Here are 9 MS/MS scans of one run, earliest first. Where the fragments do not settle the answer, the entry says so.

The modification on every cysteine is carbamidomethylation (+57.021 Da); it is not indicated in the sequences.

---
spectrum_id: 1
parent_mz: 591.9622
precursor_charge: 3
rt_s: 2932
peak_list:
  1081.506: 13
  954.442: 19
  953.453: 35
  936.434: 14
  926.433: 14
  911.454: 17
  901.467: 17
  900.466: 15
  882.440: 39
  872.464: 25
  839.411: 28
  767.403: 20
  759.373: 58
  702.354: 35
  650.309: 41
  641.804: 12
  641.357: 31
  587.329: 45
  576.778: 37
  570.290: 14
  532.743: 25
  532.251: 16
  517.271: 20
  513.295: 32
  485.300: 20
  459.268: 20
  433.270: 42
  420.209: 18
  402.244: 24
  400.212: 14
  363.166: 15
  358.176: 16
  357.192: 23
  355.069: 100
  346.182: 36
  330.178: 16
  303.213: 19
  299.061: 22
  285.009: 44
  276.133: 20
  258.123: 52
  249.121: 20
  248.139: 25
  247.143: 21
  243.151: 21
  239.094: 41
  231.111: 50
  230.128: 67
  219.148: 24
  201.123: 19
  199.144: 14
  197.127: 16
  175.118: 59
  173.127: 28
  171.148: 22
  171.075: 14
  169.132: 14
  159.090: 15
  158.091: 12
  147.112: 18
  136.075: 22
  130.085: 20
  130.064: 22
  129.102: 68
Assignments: 175.118 -> y1 | 346.182 -> y3 | 459.268 -> y4 | 587.329 -> y5 | 702.354 -> y6 | 839.411 -> y7 | 420.209 -> y7(2+) | 953.453 -> y8 | 1081.506 -> y9 | 576.778 -> y10(2+) | 650.309 -> y11(2+) | 276.133 -> b2 | 158.091 -> y1-NH3 | 570.290 -> y5-NH3 | 936.434 -> y8-NH3 | 532.251 -> y9-H2O(2+) | 532.743 -> y9-NH3(2+) | 641.804 -> y11-NH3(2+) | 258.123 -> b2-H2O | 357.192 -> b3-H2O | 358.176 -> b3-NH3 | 248.139 -> a2
Potential peptides:
1. QFVVFAQNHDQIGNR as its M+1 isotope - firm
Monoisotopic mass: 1771.8754 Da; Intensity explained: 34%; From protein: Malto-oligosyltrehalose trehalohydrolase (treZ, A0A0K2GH32)

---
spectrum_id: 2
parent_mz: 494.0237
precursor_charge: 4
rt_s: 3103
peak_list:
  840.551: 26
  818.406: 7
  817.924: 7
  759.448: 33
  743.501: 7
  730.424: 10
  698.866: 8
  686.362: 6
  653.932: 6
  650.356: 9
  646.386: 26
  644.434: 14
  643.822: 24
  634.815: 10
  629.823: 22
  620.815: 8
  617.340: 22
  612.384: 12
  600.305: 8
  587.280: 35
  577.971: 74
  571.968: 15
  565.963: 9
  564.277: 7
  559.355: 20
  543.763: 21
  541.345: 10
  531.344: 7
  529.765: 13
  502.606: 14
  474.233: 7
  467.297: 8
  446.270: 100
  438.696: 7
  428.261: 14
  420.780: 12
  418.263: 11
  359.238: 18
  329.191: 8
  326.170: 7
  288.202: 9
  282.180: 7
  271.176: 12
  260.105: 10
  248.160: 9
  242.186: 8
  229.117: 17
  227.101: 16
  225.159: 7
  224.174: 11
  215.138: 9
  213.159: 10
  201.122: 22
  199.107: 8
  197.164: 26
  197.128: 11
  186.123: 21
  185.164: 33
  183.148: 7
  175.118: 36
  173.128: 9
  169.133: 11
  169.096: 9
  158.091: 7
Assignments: 175.118 -> y1 | 288.202 -> y2 | 359.238 -> y3 | 446.270 -> y4 | 559.355 -> y5 | 646.386 -> y6 | 817.924 -> y16(2+) | 577.971 -> y17(3+) | 242.186 -> b2 | 158.091 -> y1-NH3 | 271.176 -> y2-NH3 | 428.261 -> y4-H2O | 541.345 -> y5-H2O | 224.174 -> b2-H2O | 225.159 -> b2-NH3 | 587.280 -> b5-H2O | 698.866 -> b14-H2O(2+)
Potential peptides:
1. KLPEVAGAQGKPLSISALR with a calcium ion in place of two protons (+37.947 Da) (unlocalised) - tentative

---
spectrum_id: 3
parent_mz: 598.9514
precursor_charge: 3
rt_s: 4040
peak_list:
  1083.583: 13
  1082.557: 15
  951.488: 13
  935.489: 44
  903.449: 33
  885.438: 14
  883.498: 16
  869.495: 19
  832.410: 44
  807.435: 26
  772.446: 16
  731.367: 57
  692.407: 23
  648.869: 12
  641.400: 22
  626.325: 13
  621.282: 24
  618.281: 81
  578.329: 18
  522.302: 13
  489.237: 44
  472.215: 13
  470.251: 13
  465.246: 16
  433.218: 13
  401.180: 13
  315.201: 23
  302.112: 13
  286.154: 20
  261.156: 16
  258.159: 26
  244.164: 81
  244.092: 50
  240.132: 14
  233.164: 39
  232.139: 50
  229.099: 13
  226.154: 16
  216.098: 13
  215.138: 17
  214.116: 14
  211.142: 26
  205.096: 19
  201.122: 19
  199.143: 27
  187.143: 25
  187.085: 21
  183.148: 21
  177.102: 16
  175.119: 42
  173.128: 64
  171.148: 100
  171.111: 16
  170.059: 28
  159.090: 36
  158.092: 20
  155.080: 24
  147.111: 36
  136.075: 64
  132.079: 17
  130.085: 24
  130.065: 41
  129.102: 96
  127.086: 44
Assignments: 175.119 -> y1 | 232.139 -> y2 | 489.237 -> y4 | 618.281 -> y5 | 731.367 -> y6 | 832.410 -> y7 | 903.449 -> y8 | 286.154 -> b2 | 401.180 -> b3 | 158.092 -> y1-NH3 | 472.215 -> y4-NH3 | 885.438 -> y8-H2O | 258.159 -> a2 | 159.090 -> imm(W)
Potential peptides:
1. VWDQFSQATLEQEGR as its M+1 isotope - firm
Monoisotopic mass: 1792.8380 Da; Intensity explained: 27%; From protein: DHHA1 domain-containing protein (NITMOv2_4288, A0A0K2GI92)

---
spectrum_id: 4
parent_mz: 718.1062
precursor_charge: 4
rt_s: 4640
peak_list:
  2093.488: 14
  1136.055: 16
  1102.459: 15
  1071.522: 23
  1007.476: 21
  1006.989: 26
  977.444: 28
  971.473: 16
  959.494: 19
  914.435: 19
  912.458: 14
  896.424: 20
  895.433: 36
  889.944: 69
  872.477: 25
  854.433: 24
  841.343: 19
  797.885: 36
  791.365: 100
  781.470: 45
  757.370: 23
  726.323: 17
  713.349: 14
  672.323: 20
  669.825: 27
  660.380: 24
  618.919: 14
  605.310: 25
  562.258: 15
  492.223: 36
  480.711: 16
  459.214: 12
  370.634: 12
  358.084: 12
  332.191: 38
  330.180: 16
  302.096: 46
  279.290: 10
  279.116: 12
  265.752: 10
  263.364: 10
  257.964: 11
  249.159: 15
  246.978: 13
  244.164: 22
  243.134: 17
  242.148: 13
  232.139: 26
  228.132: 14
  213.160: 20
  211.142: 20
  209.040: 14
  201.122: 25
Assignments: 332.191 -> y3 | 492.223 -> y4 | 605.310 -> y5 | 791.365 -> y7 | 977.444 -> y8 | 971.473 -> y16(2+) | 1006.989 -> y17(2+) | 1071.522 -> y18(2+) | 757.370 -> y19(3+) | 895.433 -> y23(3+) | 242.148 -> b3 | 889.944 -> b16(2+) | 480.711 -> y8-NH3(2+) | 713.349 -> prec-H2O(4+) | 302.096 -> internal GED
Potential peptides:
1. AIGEDLKEACQRPPVNLWGELCGQK as its M+1 isotope - firm
Monoisotopic mass: 2867.4058 Da; Intensity explained: 42%; From protein: Alternative thymidylate synthase-like protein (NITMOv2_4862, A0A0K2GJU8)

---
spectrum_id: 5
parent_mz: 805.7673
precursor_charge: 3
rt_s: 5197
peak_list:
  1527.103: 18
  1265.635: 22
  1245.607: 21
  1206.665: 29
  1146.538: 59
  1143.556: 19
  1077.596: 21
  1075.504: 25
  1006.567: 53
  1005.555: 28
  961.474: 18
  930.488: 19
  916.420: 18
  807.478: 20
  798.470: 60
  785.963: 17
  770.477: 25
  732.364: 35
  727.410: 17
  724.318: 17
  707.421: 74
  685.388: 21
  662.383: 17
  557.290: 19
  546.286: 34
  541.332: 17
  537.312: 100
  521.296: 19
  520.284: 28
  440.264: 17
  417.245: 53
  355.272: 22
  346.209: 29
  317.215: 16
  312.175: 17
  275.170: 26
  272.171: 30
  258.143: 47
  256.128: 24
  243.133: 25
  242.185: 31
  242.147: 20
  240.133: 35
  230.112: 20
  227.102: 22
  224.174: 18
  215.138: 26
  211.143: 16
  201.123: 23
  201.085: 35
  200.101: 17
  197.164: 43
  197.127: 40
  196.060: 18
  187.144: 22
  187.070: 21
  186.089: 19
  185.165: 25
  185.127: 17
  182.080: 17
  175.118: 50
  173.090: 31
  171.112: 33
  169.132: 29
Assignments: 275.170 -> y2 | 346.209 -> y3 | 417.245 -> y4 | 546.286 -> y5 | 732.364 -> y6 | 1075.504 -> y9 | 1146.538 -> y10 | 1245.607 -> y11 | 242.185 -> b2 | 355.272 -> b3 | 541.332 -> b5 | 685.388 -> b7 | 798.470 -> b8 | 727.410 -> b14(2+) | 258.143 -> y2-NH3 | 224.174 -> b2-H2O | 169.132 -> b3-H2O(2+) | 770.477 -> a8
Potential peptides:
1. KLLADSGLKLEVADDLWEAAQK as its M+2 isotope - firm
Monoisotopic mass: 2412.2900 Da; Intensity explained: 32%; From protein: Succinate--CoA ligase [ADP-forming] subunit beta (sucC, A0A0K2G945)

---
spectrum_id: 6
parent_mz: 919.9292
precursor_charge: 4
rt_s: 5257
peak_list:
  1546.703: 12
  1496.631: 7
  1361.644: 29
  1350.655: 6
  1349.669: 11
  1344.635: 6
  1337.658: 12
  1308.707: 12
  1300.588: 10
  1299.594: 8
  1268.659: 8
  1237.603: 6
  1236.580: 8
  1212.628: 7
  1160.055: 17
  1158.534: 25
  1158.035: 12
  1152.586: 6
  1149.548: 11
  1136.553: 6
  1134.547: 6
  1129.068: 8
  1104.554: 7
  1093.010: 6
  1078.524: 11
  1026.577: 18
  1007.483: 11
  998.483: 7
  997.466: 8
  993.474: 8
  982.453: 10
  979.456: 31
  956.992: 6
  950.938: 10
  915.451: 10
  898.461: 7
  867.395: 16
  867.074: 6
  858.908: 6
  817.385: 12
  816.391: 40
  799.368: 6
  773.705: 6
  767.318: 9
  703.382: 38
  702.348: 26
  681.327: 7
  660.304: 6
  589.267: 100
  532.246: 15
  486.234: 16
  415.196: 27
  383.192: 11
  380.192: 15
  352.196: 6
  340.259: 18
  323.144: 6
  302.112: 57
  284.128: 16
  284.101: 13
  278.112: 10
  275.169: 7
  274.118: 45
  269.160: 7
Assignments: 532.246 -> y5 | 589.267 -> y6 | 702.348 -> y7 | 816.391 -> y8 | 979.456 -> y9 | 1078.524 -> y10 | 1361.644 -> y13 | 681.327 -> y13(2+) | 302.112 -> b2 | 415.196 -> b3 | 486.234 -> b4 | 1496.631 -> b13 | 1158.035 -> b20(2+) | 1299.594 -> b23(2+) | 799.368 -> y8-NH3 | 284.101 -> b2-H2O | 274.118 -> a2 | 278.112 -> internal YN | 323.144 -> internal HGQ | 380.192 -> internal IEH | 383.192 -> internal PGEV | 1158.534 -> b20(2+) 13C
Potential peptides:
1. DWLAVEDHCAGIEHVFLHGQPGEVYNIGGGNER as its M+1 isotope - good
Monoisotopic mass: 3674.6961 Da; Intensity explained: 55%; From protein: dTDP-glucose 4,6-dehydratase (rmlB, A0A0K2GGY4)

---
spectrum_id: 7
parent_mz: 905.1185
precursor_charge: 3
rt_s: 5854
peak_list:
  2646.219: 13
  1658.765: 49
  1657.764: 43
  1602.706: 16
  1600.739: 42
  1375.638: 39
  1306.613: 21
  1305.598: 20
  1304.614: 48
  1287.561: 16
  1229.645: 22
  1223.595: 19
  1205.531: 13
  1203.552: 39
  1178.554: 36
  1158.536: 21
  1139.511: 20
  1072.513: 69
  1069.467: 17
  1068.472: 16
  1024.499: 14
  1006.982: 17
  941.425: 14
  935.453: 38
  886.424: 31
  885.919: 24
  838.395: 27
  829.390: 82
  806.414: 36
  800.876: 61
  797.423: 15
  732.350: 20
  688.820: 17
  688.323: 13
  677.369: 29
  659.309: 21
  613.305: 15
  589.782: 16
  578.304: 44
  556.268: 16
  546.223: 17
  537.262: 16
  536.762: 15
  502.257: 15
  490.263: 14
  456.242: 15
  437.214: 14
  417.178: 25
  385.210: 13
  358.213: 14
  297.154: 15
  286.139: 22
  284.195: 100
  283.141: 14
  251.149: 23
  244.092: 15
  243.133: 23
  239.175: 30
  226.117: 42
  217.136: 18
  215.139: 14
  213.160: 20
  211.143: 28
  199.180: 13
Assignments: 578.304 -> y6 | 677.369 -> y7 | 806.414 -> y8 | 935.453 -> y9 | 1072.513 -> y10 | 536.762 -> y10(2+) | 1203.552 -> y11 | 1304.614 -> y12 | 1375.638 -> y13 | 688.323 -> y13(2+) | 1600.739 -> y16 | 800.876 -> y16(2+) | 1657.764 -> y17 | 829.390 -> y17(2+) | 885.919 -> y18(2+) | 1006.982 -> y20(2+) | 1158.536 -> y23(2+) | 284.195 -> b3 | 1287.561 -> y12-NH3 | 213.160 -> internal VL | 215.139 -> internal LE-CO | 226.117 -> internal PGA | 243.133 -> internal LE | 283.141 -> internal GPGA | 286.139 -> internal LGD | 297.154 -> internal PGAA | 385.210 -> internal VLGD | 417.178 -> internal LGDM | 537.262 -> y10(2+) 13C | 688.820 -> y13(2+) 13C | 886.424 -> y18(2+) 13C | 1658.765 -> y17 13C
Potential peptides:
1. IAVLGDMLELGPGAATMHEEVGGFAAR as its M+1 isotope - firm
Monoisotopic mass: 2711.3411 Da; Intensity explained: 65%; From protein: UDP-N-acetylmuramoyl-tripeptide--D-alanyl-D-alanine ligase (murF, A0A0K2G873)

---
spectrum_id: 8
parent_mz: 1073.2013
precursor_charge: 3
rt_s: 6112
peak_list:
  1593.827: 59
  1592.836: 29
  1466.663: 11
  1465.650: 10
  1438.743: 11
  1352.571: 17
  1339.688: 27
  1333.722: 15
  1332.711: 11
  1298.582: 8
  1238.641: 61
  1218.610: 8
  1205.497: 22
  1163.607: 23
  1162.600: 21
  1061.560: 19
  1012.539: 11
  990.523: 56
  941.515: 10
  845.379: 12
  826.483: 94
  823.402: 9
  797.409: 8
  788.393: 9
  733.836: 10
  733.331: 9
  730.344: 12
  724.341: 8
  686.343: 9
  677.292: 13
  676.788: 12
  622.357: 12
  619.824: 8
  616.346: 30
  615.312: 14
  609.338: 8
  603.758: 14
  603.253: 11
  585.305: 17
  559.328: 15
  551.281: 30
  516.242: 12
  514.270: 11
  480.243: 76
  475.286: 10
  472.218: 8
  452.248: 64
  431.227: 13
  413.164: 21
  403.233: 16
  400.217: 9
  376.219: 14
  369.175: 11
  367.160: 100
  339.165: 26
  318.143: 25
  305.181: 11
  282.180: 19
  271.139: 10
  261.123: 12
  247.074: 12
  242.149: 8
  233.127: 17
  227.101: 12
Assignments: 559.328 -> y5 | 616.346 -> y6 | 826.483 -> y8 | 941.515 -> y9 | 1012.539 -> y10 | 1238.641 -> y12 | 619.824 -> y12(2+) | 1339.688 -> y13 | 1438.743 -> y14 | 247.074 -> b2 | 730.344 -> b7 | 845.379 -> b8 | 1205.497 -> b12 | 603.253 -> b12(2+) | 1352.571 -> b13 | 676.788 -> b13(2+) | 1465.650 -> b14 | 733.331 -> b14(2+) | 242.149 -> internal IGA | 413.164 -> internal PEAD | 609.338 -> internal PLGPML | 603.758 -> b12(2+) 13C | 677.292 -> b13(2+) 13C | 733.836 -> b14(2+) 13C | 1466.663 -> b14 13C
Potential peptides:
1. DMAGNKLDGSTDFLIGAAVTPEADPLGPMLAK as its M+2 isotope - good
Monoisotopic mass: 3214.5890 Da; Intensity explained: 36%; From protein: Methylenetetrahydrofolate reductase (metF, A0A0K2G846)

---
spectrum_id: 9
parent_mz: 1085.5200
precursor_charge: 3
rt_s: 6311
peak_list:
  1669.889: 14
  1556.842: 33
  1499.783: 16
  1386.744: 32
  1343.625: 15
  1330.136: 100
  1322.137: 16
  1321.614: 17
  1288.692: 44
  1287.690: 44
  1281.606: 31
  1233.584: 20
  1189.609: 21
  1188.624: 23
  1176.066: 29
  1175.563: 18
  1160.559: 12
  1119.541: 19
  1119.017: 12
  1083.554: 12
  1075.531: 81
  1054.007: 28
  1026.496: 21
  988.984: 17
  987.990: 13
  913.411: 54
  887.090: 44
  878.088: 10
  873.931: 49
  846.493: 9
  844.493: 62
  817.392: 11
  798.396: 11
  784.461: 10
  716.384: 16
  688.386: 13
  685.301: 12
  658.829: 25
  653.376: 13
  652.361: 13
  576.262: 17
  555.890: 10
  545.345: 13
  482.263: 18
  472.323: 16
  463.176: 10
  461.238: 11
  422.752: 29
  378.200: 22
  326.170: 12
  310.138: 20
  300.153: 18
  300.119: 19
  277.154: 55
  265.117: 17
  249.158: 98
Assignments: 545.345 -> y4 | 844.493 -> y7 | 422.752 -> y7(2+) | 658.829 -> y11(2+) | 817.392 -> y13(2+) | 873.931 -> y14(2+) | 987.990 -> y16(2+) | 1119.017 -> y18(2+) | 1175.563 -> y19(2+) | 1281.606 -> y21(2+) | 1330.136 -> y22(2+) | 277.154 -> b2 | 378.200 -> b3 | 1321.614 -> y22-NH3(2+) | 461.238 -> b4-H2O | 576.262 -> b5-H2O | 249.158 -> a2 | 265.117 -> internal YT | 300.153 -> internal GLE | 310.138 -> internal DPP | 326.170 -> internal PDL | 685.301 -> internal PPDLMM | 1176.066 -> y19(2+) 13C
Potential peptides:
1. LYTTDPPDLMMLDIWMPEMDGLETLRR as its M+2 isotope - good
Monoisotopic mass: 3251.5375 Da; Intensity explained: 49%; From protein: Nitrogen assimilation regulatory protein NtrX (ntrX, A0A0K2G9K9)

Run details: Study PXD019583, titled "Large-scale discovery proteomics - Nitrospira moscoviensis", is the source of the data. This one is from Nitrospira moscoviensis. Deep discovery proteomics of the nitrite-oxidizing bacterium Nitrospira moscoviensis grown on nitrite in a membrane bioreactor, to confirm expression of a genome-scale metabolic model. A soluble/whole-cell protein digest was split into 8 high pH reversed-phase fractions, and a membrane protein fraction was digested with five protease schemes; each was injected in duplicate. Experimental condition: run type: fraction series; strain: M-1; genome: NZ_CP011801.1; material: cells; medium: NOB mineral salts medium with nitrite; setting: membrane bioreactor, steady state; extract: soluble protein fraction, high pH reversed-phase fractionated; fraction: high pH fraction 6. Proteolysis: trypsin. Which instrument? Q Exactive.